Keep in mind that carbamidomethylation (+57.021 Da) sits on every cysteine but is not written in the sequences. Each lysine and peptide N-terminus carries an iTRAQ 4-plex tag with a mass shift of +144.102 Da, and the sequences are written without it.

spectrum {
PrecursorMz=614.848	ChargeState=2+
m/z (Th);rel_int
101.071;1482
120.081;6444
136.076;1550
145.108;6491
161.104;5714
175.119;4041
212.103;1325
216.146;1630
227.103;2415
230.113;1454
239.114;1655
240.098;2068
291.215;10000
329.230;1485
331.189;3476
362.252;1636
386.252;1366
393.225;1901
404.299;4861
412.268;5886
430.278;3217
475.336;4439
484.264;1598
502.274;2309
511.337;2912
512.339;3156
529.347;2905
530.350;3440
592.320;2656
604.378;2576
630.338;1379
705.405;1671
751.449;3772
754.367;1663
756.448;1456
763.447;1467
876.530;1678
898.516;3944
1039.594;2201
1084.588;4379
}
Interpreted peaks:
y1: 291.22
intact tag: 145.11
immonium F: 120.08
y2: 404.30
y3: 475.34
y6: 898.52
y5: 751.45
b1: 331.19
y4: 604.38
b4: 754.37
Plausible peptides:
1. WFFEALK, very likely
Molecular formula: C57[13C]6H89N11[15N]2O12; Calculated mass: 1227.6896 Da; Share of listed intensity explained: 40%; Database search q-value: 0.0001; Organism: Mus musculus; Stretches of unproven order: none

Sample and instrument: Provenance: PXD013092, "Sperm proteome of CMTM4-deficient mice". Source organism: Mus musculus. Cmtm4 knockout mice made by CRISPR-Cas9 show male infertility. Sperm proteins from pooled knockout and wild-type mice were compared by iTRAQ-labelled quantitative proteomics. Experimental condition: material: sperm; itraq mix: Cmtm4 knockout and wild type. Cleavage enzyme: trypsin. The spectra were recorded on Q Exactive.